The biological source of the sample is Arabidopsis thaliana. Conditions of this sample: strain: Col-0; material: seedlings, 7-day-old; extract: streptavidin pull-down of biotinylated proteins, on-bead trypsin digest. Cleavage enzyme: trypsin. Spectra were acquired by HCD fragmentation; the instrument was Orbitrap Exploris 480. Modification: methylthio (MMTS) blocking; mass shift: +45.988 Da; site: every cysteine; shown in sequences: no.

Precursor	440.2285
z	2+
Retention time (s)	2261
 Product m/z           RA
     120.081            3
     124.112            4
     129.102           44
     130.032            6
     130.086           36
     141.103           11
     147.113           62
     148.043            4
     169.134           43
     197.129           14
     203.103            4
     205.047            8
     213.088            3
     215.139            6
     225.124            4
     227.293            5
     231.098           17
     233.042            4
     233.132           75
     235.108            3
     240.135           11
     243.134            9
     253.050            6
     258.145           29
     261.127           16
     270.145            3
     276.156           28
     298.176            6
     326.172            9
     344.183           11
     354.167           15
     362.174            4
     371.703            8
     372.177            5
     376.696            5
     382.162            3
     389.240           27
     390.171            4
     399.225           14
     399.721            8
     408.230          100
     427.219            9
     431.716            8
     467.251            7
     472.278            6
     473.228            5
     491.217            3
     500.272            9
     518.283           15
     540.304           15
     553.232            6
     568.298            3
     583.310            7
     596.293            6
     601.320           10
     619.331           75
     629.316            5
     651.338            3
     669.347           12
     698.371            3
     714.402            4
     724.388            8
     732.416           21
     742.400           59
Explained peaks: 147.113 y1 +K; 276.156 y2 +E; 389.240 y3 +L; 518.283 y4 +E; 619.331 y5 +T; 261.127 b2 +IM(ox); 362.174 b3 +T; 491.217 b4 +E; 129.102 y1-H2O; 130.086 y1-NH3; 258.145 y2-H2O; 500.272 y4-H2O; 601.320 y5-H2O; 197.129 b2-CH4SO; 298.176 b3-CH4SO; 427.219 b4-CH4SO; 540.304 b5-CH4SO; 669.347 b6-CH4SO; 233.132 a2; 408.230 parent-CH4SO^2+; 431.716 parent-NH3^2+; 203.103 int. TE-CO; 213.088 int. TE-H2O; 215.139 int. EL-CO; 225.124 int. EL-H2O; 231.098 int. TE; 243.134 int. EL; 326.172 int. TEL-H2O; 344.183 int. TEL; 354.167 int. ELE-H2O; 372.177 int. ELE; 473.228 int. TELE
Top hit: IM(ox)TELEK (0.75); alternatively M(ox)ITELEK (0.20)
These differ by one swap of neighbours.
Observed mass: 878.442 Da